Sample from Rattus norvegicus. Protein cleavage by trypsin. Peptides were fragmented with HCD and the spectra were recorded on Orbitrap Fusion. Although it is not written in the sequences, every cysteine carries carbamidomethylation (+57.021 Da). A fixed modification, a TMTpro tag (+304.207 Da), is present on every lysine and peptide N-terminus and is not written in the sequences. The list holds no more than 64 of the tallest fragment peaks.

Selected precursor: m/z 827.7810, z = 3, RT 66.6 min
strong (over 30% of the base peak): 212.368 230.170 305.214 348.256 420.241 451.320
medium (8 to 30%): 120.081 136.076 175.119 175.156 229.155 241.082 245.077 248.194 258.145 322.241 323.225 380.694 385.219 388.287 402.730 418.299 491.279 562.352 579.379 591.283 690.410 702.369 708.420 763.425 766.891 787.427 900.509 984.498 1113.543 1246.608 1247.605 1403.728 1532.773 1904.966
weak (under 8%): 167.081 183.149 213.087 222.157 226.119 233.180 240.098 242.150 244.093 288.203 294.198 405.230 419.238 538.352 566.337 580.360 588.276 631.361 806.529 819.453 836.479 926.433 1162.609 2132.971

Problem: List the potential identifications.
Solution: DIRDLLEEDELQEQK, 0.99

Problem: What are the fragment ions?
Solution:
cleaved tag: 305.214
internal IRD: 385.219
b_4^2: 402.730
b_1: 420.241
y_1: 451.320
y_2-NH3: 562.352
y_2: 579.379
y_3-H2O: 690.410
b_9^2: 702.369
y_3: 708.420
b_10^2: 766.891
b_4-NH3: 787.427
y_4-NH3: 819.453
y_4: 836.479
b_5-NH3: 900.509
b_9: 1403.728
b_10: 1532.773

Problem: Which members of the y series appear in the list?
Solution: y1, y2, y3 and y4.

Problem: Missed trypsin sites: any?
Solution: No cut occurred after R3, so the count is 1.

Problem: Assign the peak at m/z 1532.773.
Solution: Ion b_10 is the peak at m/z 1532.773: the first 10 residues (DIRDLLEEDE), charge 1+.

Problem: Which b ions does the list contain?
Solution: b1, b4, b9 and b10.